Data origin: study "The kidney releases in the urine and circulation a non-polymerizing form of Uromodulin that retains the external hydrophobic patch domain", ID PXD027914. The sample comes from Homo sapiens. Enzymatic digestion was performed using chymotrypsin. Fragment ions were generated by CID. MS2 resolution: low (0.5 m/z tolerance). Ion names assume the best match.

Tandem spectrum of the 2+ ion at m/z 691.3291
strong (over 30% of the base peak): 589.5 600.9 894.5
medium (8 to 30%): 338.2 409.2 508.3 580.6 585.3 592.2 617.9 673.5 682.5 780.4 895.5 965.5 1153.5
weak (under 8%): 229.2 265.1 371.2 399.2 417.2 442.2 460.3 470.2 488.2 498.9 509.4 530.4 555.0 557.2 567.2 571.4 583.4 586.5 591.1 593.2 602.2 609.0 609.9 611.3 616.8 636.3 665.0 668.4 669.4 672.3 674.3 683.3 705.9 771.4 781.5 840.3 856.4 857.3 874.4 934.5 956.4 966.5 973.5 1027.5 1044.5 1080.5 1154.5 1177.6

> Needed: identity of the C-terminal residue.
Tyrosine, written Y.

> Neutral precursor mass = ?
Subtract 1.00728 from the m/z and multiply the result by 2: 1380.644 Da.

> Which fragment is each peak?
m/z 338.2: y2 +RY
m/z 409.2: y3 +A
m/z 508.3: y4 +V
m/z 636.3: y5 +Q
m/z 780.4: y7 +SG
m/z 894.5: y8 +N
m/z 965.5: y9 +A
m/z 1080.5: y10 +D
m/z 1177.6: y11 +P
m/z 589.5: y11²⁺
m/z 617.9: y12²⁺ +G
m/z 417.2: b4
m/z 488.2: b5 +A
m/z 602.2: b6 +N
m/z 874.4: b9 +SGQ
m/z 973.5: b10 +V
m/z 1044.5: b11 +A
m/z 600.9: b12²⁺ +R
m/z 399.2: b4-H2O
m/z 470.2: b5-H2O
m/z 585.3: b6-NH3
m/z 672.3: b7-NH3
m/z 856.4: b9-H2O
m/z 857.3: b9-NH3
m/z 956.4: b10-NH3
m/z 1027.5: b11-NH3
m/z 460.3: a5
m/z 682.5: precursor-H2O²⁺
m/z 509.4: y4 13C
m/z 586.5: b6-NH3 13C
m/z 781.5: y7 13C
m/z 895.5: y8 13C
m/z 966.5: y9 13C

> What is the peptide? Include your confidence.
FGPDANSGQVARY
Confidence in the match: 99%

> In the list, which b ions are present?
b4, b5, b6, b9, b10, b11 and b12.